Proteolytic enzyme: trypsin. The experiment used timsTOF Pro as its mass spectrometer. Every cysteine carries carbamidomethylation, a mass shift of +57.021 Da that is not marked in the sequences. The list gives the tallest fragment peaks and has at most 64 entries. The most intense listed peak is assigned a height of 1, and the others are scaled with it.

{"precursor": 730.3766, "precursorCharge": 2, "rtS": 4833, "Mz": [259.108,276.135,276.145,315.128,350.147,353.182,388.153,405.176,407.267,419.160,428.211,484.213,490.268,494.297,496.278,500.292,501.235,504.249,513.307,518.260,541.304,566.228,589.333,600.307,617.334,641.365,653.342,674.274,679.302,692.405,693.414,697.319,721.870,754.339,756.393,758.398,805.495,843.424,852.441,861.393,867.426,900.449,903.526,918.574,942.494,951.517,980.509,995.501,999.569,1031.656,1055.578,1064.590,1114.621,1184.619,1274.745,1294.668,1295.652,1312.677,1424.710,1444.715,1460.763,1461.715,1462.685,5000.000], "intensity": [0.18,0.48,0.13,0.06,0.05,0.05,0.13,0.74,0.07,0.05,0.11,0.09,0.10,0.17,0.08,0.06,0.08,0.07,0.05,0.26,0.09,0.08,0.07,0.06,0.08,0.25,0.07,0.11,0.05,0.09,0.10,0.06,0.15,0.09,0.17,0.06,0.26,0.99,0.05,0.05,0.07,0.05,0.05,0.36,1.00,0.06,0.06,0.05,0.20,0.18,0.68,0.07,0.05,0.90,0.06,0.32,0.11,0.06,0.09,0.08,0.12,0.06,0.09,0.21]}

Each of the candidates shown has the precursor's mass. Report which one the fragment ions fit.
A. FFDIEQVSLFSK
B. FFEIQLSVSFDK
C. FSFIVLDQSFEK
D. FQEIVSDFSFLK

D, which is FQEIVSDFSFLK. Compare the matched b and y ions: 2 for A, 1 for B, 2 for C and 13 for D.

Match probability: 0.99
Fragment ions:
  259.108 b2-NH3
  276.135 b2
  388.153 b3-NH3
  405.176 b3
  407.267 y3
  490.268 a4
  494.297 y4
  501.235 b4-NH3
  518.260 b4
  589.333 a5
  600.307 b5-NH3
  617.334 b5
  641.365 y5
  721.870 prec-NH3++
  756.393 y6
  843.424 y7
  942.494 y8
  1055.578 y9
  1184.619 y10
  1294.668 y11-H2O
  1312.677 y11
Likely interfering peptide: IADQIILYQIIR/2 at m/z 729.94, with b4 428.211, y5 692.405, y6 805.495, y7 918.574, y8 1031.656, y10 1274.745